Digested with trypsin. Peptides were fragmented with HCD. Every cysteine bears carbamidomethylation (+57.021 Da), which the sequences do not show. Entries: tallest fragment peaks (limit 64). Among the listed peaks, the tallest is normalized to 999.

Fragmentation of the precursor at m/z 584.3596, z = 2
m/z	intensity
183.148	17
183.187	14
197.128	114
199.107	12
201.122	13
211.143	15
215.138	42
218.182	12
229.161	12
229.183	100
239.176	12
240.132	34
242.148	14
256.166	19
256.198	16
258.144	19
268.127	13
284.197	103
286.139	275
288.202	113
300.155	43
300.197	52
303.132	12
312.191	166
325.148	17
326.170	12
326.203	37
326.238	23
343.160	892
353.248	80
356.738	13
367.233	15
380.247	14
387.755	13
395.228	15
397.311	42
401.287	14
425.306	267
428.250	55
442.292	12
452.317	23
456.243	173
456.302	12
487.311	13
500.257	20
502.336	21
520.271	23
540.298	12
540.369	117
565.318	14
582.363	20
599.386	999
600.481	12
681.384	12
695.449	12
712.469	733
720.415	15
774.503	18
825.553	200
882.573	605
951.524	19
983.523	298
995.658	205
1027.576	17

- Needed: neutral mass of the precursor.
  Using (m/z − 1.00728) × 2, the mass is 1166.705 Da.

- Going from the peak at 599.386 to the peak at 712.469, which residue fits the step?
  They sit 113.083 apart, and that matches leucine or isoleucine (L/I) (residue mass 113.084).

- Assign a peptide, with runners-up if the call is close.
  (+43.01)-ELGIIPTIIR (high)

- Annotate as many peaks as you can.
  288.20 (y2), 401.29 (y3), 502.34 (y4), 599.39 (y5), 300.20 (y5²⁺), 712.47 (y6), 356.74 (y6²⁺), 825.55 (y7), 882.57 (y8), 995.66 (y9), 286.14 (b2), 343.16 (b3), 456.24 (b4), 582.36 (y5-NH3), 695.45 (y6-NH3), 268.13 (b2-H2O), 325.15 (b3-H2O), 258.14 (a2), 428.25 (a4), 183.15 (internal-IP-CO), 197.13 (internal-TI-H2O), 199.11 (internal-PT), 211.14 (internal-IP), 215.14 (internal-TI), 284.20 (internal-LGI), 312.19 (internal-IPT)

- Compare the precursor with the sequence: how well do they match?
  The theoretical value, m/z 584.3584, yields a relative error of +2.0 ppm.

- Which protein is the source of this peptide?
  Probable aminopeptidase NPEPL1 (NPEPL1, Q8NDH3), residues 207 to 216.

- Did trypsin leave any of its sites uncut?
  None.